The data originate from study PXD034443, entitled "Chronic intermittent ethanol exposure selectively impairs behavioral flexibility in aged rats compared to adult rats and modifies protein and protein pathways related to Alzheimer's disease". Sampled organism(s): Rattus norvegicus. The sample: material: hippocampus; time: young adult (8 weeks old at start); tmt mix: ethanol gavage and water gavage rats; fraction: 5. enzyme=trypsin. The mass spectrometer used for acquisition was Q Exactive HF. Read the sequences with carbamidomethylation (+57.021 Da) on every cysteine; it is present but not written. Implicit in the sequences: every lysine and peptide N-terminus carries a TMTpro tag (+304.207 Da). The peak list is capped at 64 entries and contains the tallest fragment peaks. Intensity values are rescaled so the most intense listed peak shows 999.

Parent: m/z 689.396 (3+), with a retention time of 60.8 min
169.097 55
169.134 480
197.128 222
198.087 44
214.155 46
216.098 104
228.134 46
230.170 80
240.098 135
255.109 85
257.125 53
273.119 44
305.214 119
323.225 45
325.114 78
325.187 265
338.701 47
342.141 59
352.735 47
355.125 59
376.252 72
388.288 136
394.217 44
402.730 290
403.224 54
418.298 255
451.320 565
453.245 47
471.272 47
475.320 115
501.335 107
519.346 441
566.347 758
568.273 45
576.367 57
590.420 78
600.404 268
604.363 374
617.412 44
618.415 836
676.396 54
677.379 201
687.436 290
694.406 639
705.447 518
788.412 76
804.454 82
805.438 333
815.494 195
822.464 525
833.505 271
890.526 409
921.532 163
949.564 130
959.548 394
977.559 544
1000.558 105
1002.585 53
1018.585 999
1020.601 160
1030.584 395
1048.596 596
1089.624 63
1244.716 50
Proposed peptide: LTVSQGSAPVQQDK
Posterior probability: 99%
Close rivals: none
Modified residues: only the fixed ones; Calculated monoisotopic mass: 2065.1665 Da; Share of listed intensity explained: 88%; Species: Rattus norvegicus; Precursor neutral mass: 2065.166 Da
Ion assignments: 169.097 (AP internal), 169.134 (PV-CO internal), 197.128 (PV internal), 198.087 (SQ-H2O internal), 216.098 (SQ internal), 228.134 (VQ internal), 255.109 (SQG-H2O internal), 257.125 (QQ internal), 273.119 (SQG internal), 305.214 (whole tag), 325.187 (PVQ internal), 338.701 (y(3)-H2O++), 402.730 (y(4)-H2O++), 403.224 (y(4)-NH3++), 418.298 (b(1)), 451.320 (y(1)), 453.245 (PVQQ internal), 501.335 (b(2)-H2O), 519.346 (b(2)), 566.347 (y(2)), 568.273 (PVQQD internal), 590.420 (a(3)), 600.404 (b(3)-H2O), 618.415 (b(3)), 676.396 (y(3)-H2O), 677.379 (y(3)-NH3), 687.436 (b(4)-H2O), 694.406 (y(3)), 705.447 (b(4)), 804.454 (y(4)-H2O), 805.438 (y(4)-NH3), 815.494 (b(5)-H2O), 822.464 (y(4)), 833.505 (b(5)), 890.526 (b(6)), 921.532 (y(5)), 949.564 (a(7)), 959.548 (b(7)-H2O), 977.559 (b(7)), 1018.585 (y(6)), 1020.601 (a(8)), 1030.584 (b(8)-H2O), 1048.596 (b(8)), 1089.624 (y(7)), 1244.716 (b(10))